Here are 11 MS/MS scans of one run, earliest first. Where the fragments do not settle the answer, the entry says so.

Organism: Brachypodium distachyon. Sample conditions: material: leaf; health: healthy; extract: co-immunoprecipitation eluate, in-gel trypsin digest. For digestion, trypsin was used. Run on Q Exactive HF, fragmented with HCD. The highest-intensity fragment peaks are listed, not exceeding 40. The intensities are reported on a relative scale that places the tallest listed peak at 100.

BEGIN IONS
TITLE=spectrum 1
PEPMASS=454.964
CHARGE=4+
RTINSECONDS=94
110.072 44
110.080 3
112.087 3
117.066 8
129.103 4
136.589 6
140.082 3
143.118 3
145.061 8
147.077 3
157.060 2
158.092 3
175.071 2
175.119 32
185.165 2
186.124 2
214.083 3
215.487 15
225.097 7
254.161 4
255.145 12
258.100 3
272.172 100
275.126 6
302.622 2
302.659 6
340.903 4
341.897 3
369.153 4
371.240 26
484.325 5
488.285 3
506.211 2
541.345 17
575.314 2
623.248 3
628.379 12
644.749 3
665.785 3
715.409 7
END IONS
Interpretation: AAMPQQSENAADGSSVPR via the M+1 peak
Confidence: 55%
Observed mass: 1815.827 Da (M+1 peak)
Peaks accounted for:
112.087 → R-NH3 immonium
117.066 → int. GS-CO
136.589 → y2(2+)
145.061 → int. GS
147.077 → int. SS-CO
157.060 → int. SS-H2O
158.092 → y1-NH3
175.071 → int. SS
175.119 → y1
186.124 → y3(2+)
254.161 → y2-H2O
255.145 → y2-NH3
272.172 → y2
371.240 → y3

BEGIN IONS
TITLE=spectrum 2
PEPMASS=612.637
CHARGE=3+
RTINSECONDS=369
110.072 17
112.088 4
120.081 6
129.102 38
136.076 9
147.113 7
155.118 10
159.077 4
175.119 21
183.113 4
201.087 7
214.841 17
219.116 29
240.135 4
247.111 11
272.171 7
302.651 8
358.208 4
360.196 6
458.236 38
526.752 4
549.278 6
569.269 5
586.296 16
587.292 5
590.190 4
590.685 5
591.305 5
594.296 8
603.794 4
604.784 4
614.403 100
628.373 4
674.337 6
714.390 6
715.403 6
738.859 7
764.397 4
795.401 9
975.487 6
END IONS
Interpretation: M(+15.99)VIEKEN(+0.98)NFKQPGER
Confidence: 75%
Other candidates: M(+15.99)VIEKENN(+0.98)FKQPGER, probability 15%
Observed mass: 1834.889 Da
Peaks accounted for for the leading candidate:
112.088 → R-NH3 immonium
120.081 → F immonium
175.119 → y1
183.113 → b2-CH4SO
219.116 → a2
247.111 → b2
360.196 → b3
458.236 → y4
569.269 → y5-NH3
586.296 → y5
591.305 → precursor-CH4SO(3+)
674.337 → y11(2+)
714.390 → y6
738.859 → y12(2+)
795.401 → y13(2+)

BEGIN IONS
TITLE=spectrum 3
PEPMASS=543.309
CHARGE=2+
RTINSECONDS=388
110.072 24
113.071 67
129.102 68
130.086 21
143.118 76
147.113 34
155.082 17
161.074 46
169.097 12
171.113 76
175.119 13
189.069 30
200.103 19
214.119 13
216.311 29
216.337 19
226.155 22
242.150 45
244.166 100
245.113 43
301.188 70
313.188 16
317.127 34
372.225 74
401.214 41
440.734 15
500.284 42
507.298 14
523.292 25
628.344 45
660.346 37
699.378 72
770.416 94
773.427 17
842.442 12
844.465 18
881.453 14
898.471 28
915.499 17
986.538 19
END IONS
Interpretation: GLM(+15.99)SRVLS(-18.01)PK
Confidence: 90%
Calculated mass: 1084.6063 Da; Observed mass: 1084.603 Da
Peaks accounted for:
129.102 → y1-H2O
130.086 → y1-NH3
143.118 → a2
147.113 → y1
171.113 → b2
226.155 → y2-H2O
244.166 → y2
313.188 → y3
660.346 → b6
773.427 → b7
842.442 → b8
898.471 → y8-NH3
915.499 → y8

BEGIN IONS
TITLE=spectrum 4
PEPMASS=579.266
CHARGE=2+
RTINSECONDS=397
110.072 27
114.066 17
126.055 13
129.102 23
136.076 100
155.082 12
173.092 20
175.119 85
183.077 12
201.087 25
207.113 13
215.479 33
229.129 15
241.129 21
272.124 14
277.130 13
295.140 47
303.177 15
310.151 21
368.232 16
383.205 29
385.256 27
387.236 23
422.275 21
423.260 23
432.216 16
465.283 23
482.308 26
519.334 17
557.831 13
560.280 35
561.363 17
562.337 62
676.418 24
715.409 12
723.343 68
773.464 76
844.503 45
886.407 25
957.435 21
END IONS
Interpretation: EAAYYQQ(+0.98)GAR
Confidence: 95%
Calculated mass: 1156.5149 Da; Observed mass: 1156.517 Da
Peaks accounted for:
136.076 → Y immonium
173.092 → a2
175.119 → y1
183.077 → b2-H2O
201.087 → b2
229.129 → y2-NH3
272.124 → b3
303.177 → y3
432.216 → y4
560.280 → y5
723.343 → y6
886.407 → y7
957.435 → y8

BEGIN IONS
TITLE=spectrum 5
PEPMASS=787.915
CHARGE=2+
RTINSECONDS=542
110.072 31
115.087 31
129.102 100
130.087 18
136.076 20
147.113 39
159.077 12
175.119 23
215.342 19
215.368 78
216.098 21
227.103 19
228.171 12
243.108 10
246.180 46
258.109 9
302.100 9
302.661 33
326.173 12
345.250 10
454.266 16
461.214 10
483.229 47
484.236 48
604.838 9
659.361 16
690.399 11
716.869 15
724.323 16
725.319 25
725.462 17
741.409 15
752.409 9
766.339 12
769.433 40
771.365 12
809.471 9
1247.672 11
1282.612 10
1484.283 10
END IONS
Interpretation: AAN(+0.98)ADGHKITYSVVK
Confidence: 90%
Calculated mass: 1573.8100 Da; Observed mass: 1573.815 Da
Peaks accounted for:
110.072 → H immonium
115.087 → a2
129.102 → y1-H2O
130.087 → y1-NH3
136.076 → Y immonium
147.113 → y1
228.171 → y2-H2O
246.180 → y2
258.109 → b3
302.100 → int. N(+0.98)AD
345.250 → y3
659.361 → y12(2+)
716.869 → y13(2+)
766.339 → b8
809.471 → y7

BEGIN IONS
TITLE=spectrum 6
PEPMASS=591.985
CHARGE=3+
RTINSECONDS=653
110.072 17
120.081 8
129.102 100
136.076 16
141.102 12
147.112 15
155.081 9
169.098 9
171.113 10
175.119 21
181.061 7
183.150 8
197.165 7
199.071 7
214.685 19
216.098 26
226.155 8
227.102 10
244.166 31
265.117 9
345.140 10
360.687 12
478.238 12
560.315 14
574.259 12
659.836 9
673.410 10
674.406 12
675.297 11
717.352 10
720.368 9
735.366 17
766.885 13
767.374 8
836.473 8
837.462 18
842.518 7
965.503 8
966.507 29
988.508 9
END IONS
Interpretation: KLVN(+0.98)SKDGPVSFEQPK
Confidence: 90%
Calculated mass: 1772.9309 Da; Observed mass: 1772.933 Da
Peaks accounted for:
120.081 → F immonium
129.102 → y1-H2O
147.112 → y1
226.155 → y2-H2O
244.166 → y2
659.836 → y12(2+)
717.352 → y13(2+)
735.366 → y6
766.885 → y14(2+)
988.508 → y9

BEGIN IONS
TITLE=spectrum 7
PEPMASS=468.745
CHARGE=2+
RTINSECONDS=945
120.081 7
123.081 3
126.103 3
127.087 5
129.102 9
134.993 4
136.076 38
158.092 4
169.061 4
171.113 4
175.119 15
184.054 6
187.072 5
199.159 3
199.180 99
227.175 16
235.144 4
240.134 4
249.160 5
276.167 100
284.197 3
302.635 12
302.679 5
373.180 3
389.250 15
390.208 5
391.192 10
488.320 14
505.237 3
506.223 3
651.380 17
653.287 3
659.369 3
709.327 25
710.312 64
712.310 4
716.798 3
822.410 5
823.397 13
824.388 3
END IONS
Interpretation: IIGFDN(+0.98)TR
Confidence: 99%
Calculated mass: 935.4712 Da; Observed mass: 935.475 Da
Peaks accounted for:
120.081 → F immonium
158.092 → y1-NH3
171.113 → int. IG
175.119 → y1
199.180 → a2
227.175 → b2
276.167 → y2
284.197 → b3
373.180 → y3-H2O
391.192 → y3
506.223 → y4
653.287 → y5
710.312 → y6
823.397 → y7

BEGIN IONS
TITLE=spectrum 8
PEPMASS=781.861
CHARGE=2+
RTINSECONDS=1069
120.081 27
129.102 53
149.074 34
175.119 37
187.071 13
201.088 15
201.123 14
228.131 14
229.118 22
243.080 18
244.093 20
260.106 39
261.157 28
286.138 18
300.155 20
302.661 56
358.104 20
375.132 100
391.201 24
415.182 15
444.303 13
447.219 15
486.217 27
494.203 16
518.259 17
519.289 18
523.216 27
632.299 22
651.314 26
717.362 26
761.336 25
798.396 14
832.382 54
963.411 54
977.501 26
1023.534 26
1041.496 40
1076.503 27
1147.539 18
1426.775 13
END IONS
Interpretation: ADVEALMAENAGEGGK via the M+1 peak
Confidence: 99%
Calculated mass: 1560.7090 Da; Observed mass: 1561.707 Da (M+1 peak)
Peaks accounted for:
129.102 → y1-H2O
187.071 → b2
244.093 → int. GEG
261.157 → y3
286.138 → b3
300.155 → int. VEA
415.182 → b4
447.219 → y5
486.217 → b5
518.259 → y6
632.299 → y7
761.336 → y8
832.382 → y9
963.411 → y10
1076.503 → y11
1147.539 → y12

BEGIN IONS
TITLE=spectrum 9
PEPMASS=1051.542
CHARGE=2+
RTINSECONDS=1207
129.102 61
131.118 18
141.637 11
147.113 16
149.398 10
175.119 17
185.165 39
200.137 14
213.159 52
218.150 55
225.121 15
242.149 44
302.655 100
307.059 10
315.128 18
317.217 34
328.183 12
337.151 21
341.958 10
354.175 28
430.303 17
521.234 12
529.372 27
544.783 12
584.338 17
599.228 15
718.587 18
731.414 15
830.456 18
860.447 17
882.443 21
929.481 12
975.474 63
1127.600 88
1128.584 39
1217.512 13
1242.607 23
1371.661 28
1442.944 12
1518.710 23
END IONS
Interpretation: LVS(+27.99)QKFEDPAEGEDVLVAK
Confidence: 90%
Calculated mass: 2101.0579 Da; Observed mass: 2101.069 Da
Peaks accounted for:
129.102 → y1-H2O
147.113 → y1
185.165 → a2
200.137 → y2-H2O
213.159 → b2
218.150 → y2
317.217 → y3
328.183 → b3
430.303 → y4
529.372 → y5
584.338 → b5
599.228 → int. PAEGED
731.414 → b6
830.456 → y8
860.447 → b7
975.474 → b8
1127.600 → y11
1242.607 → y12
1371.661 → y13
1518.710 → y14

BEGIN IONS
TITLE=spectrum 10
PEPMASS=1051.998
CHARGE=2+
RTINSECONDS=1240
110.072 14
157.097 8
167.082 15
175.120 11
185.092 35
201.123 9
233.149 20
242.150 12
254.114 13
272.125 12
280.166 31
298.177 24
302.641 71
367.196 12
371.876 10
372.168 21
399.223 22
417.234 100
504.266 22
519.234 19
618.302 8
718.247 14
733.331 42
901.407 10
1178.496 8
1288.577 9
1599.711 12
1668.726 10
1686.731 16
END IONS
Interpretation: FSHFVDPAGGASGGPSGASPSLT
Confidence: 90%
Calculated mass: 2101.9705 Da; Observed mass: 2101.981 Da; Specificity: one end was not made by the enzyme
Peaks accounted for:
110.072 → H immonium
157.097 → int. PS-CO
167.082 → int. PS-H2O
185.092 → int. PS
201.123 → int. SL
233.149 → y2
254.114 → int. SPS-H2O
272.125 → int. SPS
280.166 → int. PSL-H2O
298.177 → int. PSL
372.168 → b3
399.223 → y4-H2O
417.234 → y4
504.266 → y5
519.234 → b4
618.302 → b5
733.331 → b6
901.407 → b8
1599.711 → b18
1668.726 → b19-H2O
1686.731 → b19

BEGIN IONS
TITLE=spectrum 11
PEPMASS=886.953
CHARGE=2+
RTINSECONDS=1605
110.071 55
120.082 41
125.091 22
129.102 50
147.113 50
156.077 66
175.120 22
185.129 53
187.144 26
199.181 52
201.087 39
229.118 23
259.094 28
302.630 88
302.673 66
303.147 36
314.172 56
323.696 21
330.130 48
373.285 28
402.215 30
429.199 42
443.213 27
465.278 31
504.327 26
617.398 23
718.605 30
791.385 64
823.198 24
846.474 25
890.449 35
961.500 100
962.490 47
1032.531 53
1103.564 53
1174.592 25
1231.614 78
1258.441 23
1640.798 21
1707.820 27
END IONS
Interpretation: IAEEVGAAAAVGAGGFVFH
Confidence: 99%
Calculated mass: 1771.8893 Da; Observed mass: 1771.891 Da; Specificity: one end was not made by the enzyme
Peaks accounted for:
110.071 → H immonium
120.082 → F immonium
156.077 → y1
185.129 → b2
201.087 → int. AE
229.118 → int. EV
259.094 → int. EE
303.147 → y2
314.172 → b3
330.130 → int. AEE
402.215 → y3
429.199 → int. AEEV
443.213 → b4
791.385 → y8
890.449 → y9
961.500 → y10
1032.531 → y11
1103.564 → y12
1174.592 → y13
1231.614 → y14